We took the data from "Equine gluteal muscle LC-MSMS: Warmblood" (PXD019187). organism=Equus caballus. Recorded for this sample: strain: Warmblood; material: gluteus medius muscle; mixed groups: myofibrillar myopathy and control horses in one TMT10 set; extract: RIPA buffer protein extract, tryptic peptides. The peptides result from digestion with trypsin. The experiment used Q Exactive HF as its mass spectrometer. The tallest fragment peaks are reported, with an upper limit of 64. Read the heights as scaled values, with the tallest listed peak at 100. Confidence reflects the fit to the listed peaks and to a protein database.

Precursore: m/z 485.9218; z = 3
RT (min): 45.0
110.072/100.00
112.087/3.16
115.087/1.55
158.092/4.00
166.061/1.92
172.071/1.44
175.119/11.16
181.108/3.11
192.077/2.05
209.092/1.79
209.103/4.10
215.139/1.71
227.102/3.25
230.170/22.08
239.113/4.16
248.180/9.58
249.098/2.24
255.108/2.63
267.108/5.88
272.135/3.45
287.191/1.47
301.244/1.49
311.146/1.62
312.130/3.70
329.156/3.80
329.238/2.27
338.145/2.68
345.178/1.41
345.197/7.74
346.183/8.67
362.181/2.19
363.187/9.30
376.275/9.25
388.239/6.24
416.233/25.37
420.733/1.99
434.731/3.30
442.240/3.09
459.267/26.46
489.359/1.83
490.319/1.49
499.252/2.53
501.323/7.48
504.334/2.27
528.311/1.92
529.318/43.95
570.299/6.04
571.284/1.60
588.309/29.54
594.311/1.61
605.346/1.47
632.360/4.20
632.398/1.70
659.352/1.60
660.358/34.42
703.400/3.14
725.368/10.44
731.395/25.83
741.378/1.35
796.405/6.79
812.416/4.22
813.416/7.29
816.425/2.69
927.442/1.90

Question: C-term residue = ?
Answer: Arginine (R)

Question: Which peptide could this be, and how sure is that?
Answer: [+229.1629]-DALMAHELGNR
Match probability: 99%
Other candidates: -

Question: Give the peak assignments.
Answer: y1 (175.119), y3 (346.183), y4 (459.267), y5 (588.309), y6 (725.368), y6(2+) (363.187), y7 (796.405), y8 (927.442), b1 (345.197), b2 (416.233), b3 (529.318), b4 (660.358), b5 (731.395), b6(2+) (434.731), b7(2+) (499.252), y1-NH3 (158.092), y2-NH3 (272.135), y3-NH3 (329.156), y4-NH3 (442.240), y5-H2O (570.299), y5-NH3 (571.284), a2 (388.239), a3 (501.323), a4 (632.360), a5 (703.400), internal GN (172.071), internal AH-CO (181.108), internal AH (209.103), internal HE-CO (239.113), internal HE-H2O (249.098), internal HE (267.108), internal AHE (338.145), H immonium (110.072), R-NH3 immonium (112.087), whole tag (230.170)

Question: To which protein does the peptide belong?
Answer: Delta-aminolevulinic acid dehydratase (ALAD, A0A9L0RDT1), residues 228 to 238.